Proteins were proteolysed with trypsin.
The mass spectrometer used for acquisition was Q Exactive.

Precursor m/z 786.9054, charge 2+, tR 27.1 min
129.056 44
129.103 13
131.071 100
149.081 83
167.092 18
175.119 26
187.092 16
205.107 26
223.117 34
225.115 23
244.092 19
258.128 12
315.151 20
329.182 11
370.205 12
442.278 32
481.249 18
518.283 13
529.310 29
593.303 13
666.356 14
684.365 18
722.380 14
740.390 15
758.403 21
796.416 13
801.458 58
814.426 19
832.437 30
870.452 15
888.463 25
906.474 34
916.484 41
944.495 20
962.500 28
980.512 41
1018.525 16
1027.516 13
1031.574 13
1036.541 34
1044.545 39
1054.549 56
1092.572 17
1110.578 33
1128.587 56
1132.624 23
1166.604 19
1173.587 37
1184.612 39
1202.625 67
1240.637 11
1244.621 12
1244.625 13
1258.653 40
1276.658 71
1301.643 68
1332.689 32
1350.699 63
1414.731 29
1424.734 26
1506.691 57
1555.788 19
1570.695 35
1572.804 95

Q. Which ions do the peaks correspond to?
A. {"175.119": "y1", "442.278": "y4", "529.310": "y5", "801.458": "y8", "916.484": "y9", "1044.545": "y10", "1173.587": "y11", "1244.625": "y12", "1301.643": "y13", "1414.731": "y14", "329.182": "b4", "1027.516": "y10-17", "1572.804": "precursor"}

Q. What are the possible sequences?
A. ASLGAEQDGSKSPVAR (prob. 99%)

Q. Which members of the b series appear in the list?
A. b4.